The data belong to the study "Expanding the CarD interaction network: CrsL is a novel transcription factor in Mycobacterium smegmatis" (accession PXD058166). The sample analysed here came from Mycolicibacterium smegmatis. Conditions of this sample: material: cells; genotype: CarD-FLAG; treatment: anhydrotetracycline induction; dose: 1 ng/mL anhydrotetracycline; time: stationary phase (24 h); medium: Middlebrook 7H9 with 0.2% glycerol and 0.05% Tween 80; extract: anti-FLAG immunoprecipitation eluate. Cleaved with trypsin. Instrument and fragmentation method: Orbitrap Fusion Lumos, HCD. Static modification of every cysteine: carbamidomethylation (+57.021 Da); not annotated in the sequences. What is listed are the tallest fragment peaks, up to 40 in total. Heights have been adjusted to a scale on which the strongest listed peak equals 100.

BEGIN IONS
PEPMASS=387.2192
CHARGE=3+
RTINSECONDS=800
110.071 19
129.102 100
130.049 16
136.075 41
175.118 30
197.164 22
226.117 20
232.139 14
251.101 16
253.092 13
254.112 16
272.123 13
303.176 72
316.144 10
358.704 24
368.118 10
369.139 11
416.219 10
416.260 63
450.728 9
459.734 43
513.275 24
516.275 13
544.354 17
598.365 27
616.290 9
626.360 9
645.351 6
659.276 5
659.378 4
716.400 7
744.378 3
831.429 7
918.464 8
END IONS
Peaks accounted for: 175.118 y1+ +R, 232.139 y2+ +G, 303.176 y3+ +A, 416.260 y4+ +L, 544.354 y5+ +K, 659.378 y6+ +D, 716.400 y7+ +G, 358.704 y7++, 831.429 y8+ +D, 416.219 y8++, 918.464 y9+ +S, 459.734 y9++, 516.275 y10++ +I, 616.290 b6+, 450.728 y9-H2O++
Assignment: KISDGDKLAGR (prob. 0.99)
Elemental formula: C48H86N16O17; Backbone bonds with an ion: 10 of 10; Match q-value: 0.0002; From protein: DNA-directed RNA polymerase subunit beta (rpoB, P60281); Neutral mass: 1158.636 Da; Residues whose order the peaks leave open: none